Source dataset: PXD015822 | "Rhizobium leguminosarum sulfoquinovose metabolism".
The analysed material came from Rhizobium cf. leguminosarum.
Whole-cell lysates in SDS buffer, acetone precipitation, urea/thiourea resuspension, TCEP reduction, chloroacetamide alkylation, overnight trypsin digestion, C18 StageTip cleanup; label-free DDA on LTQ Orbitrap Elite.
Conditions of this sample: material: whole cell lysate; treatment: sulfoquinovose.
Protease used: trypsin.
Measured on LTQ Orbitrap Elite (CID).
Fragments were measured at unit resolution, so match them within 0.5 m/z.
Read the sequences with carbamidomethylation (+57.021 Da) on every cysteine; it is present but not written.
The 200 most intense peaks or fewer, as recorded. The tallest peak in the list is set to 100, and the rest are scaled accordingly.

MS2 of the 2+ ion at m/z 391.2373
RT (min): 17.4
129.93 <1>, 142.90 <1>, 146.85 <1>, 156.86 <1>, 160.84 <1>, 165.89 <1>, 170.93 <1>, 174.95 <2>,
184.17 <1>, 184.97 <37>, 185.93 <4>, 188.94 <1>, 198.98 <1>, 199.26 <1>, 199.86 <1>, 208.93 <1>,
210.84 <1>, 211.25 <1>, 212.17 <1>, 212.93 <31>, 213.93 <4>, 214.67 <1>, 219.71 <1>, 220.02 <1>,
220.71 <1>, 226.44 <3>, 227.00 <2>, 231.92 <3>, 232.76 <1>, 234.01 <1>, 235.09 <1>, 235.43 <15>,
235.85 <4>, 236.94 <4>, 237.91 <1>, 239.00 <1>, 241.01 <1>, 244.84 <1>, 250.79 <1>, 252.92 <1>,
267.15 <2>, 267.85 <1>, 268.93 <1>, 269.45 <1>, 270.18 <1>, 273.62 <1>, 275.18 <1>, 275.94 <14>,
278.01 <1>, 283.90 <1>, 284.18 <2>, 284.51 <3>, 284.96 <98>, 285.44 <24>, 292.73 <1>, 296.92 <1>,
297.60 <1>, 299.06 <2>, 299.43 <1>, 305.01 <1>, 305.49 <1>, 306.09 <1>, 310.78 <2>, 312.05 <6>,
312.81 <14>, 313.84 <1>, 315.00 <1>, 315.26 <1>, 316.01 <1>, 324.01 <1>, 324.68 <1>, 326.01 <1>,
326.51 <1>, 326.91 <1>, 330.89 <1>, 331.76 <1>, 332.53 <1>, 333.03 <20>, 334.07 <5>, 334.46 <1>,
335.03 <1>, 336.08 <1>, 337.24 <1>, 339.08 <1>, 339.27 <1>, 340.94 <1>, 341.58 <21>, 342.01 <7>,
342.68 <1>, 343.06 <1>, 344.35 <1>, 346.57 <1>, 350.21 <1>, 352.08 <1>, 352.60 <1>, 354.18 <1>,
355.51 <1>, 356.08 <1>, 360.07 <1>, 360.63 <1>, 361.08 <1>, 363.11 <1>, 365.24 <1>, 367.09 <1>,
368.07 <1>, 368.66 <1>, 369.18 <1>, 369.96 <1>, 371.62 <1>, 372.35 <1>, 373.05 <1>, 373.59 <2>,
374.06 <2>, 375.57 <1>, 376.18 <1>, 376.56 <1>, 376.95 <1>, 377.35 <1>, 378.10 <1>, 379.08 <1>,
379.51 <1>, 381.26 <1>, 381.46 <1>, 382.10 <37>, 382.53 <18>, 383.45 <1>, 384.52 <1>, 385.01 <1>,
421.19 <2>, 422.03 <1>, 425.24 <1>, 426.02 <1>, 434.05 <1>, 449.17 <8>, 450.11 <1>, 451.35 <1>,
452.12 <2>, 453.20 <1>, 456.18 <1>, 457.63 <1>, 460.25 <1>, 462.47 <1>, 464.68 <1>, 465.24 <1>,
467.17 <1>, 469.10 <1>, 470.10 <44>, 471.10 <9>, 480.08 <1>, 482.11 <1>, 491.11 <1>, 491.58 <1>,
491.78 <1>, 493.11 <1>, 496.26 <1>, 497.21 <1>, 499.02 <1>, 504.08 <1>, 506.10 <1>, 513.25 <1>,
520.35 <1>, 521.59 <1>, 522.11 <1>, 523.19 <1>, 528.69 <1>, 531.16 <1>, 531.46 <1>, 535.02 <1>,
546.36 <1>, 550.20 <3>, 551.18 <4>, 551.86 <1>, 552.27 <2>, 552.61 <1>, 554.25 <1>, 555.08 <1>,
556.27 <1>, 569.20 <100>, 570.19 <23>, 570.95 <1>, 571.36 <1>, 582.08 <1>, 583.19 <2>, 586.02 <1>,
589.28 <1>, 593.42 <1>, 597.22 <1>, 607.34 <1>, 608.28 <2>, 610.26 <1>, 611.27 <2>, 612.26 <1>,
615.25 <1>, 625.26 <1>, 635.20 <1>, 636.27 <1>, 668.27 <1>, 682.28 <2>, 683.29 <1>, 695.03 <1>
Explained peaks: 231.92 = y2+ +GR; 333.03 = y3+ +T; 470.10 = y4+ +H; 235.43 = y4++; 569.20 = y5+ +V; 284.96 = y5++; 341.58 = y6++ +I; 212.93 = b2+ +VI; 312.05 = b3+ +V; 449.17 = b4+ +H; 550.20 = b5+ +T; 226.44 = y4-H2O++; 551.18 = y5-H2O+; 184.97 = a2+; 275.94 = y5-H2O++ or b5++; 382.10 = parent-H2O++; 450.11 = b4+ M+1; 471.10 = y4+ M+1; 570.19 = y5+ M+1
Putative peptide: VIVHTGR
Reliability: almost certain
Intensity explained: 72%
Cleavages seen: 5 of 6
Order not shown by the fragments: G6-R7